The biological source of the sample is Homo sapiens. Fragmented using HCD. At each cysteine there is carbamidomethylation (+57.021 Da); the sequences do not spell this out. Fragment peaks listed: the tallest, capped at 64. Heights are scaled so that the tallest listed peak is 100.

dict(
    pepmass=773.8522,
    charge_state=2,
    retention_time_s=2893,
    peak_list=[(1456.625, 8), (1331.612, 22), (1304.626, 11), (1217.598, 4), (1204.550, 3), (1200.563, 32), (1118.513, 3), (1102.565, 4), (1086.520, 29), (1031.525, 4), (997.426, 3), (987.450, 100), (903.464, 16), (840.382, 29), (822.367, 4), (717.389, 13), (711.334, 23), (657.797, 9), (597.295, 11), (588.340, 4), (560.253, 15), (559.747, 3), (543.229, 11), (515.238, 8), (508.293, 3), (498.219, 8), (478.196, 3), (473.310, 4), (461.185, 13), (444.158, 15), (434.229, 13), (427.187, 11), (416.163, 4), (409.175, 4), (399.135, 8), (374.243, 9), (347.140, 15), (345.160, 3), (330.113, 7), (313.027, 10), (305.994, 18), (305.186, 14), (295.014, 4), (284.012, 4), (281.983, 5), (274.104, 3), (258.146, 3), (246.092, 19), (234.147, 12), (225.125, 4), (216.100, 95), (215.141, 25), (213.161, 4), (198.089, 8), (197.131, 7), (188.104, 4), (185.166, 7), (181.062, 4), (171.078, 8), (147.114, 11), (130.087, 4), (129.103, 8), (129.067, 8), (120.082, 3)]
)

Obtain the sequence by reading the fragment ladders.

A neutral mass of 1545.690 Da follows from the precursor at m/z 773.8522 with charge 2+.

y series, reading in from the C-terminus, initial value water plus a proton (19.018):
y1 147.114: +128.096 = K
y2 234.147: +87.033 = S
y3 305.186: +71.039 = A
y4 434.229: +129.043 = E
y5 597.295: +163.066 = Y
y6 711.334: +114.039 = N
y7 840.382: +129.048 = E
y8 987.450: +147.068 = F
y9 1086.520: +99.070 = V
y10 1200.563: +114.043 = N
y11 1331.612: +131.049 = M
End of the y ladder to MH+: 215.09 = a gap consistent with N + T, or Q + S

The b series goes from the N-terminus, and its starting value is a proton (1.007):
b2 216.100: +215.093 = a gap consistent with N + T, or Q + S
b3 347.140: +131.040 = M
b4 461.185: +114.045 = N
b5 560.253: +99.068 = V

Result: [215.093]MNVFENYEASK, incomplete where a mass is shown.

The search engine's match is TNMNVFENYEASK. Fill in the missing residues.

TN weighs 215.091, for the gap of 215.093.
Calculated mass 1545.677 Da; observed 1545.690 Da.

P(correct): 0.99
Marked peaks:
147.114,y1
234.147,y2
305.186,y3
434.229,y4
597.295,y5
711.334,y6
840.382,y7
987.450,y8
1086.520,y9
1200.563,y10
1331.612,y11
216.100,b2
347.140,b3
461.185,b4
560.253,b5
129.103,y1-H2O
130.087,y1-NH3
822.367,y7-H2O
657.797,y11-NH3++
198.089,b2-H2O
330.113,b3-NH3
444.158,b4-NH3
543.229,b5-NH3
188.104,a2
246.092,internal NM
345.160,internal MNV
478.196,internal NYEA
120.082,Imm-F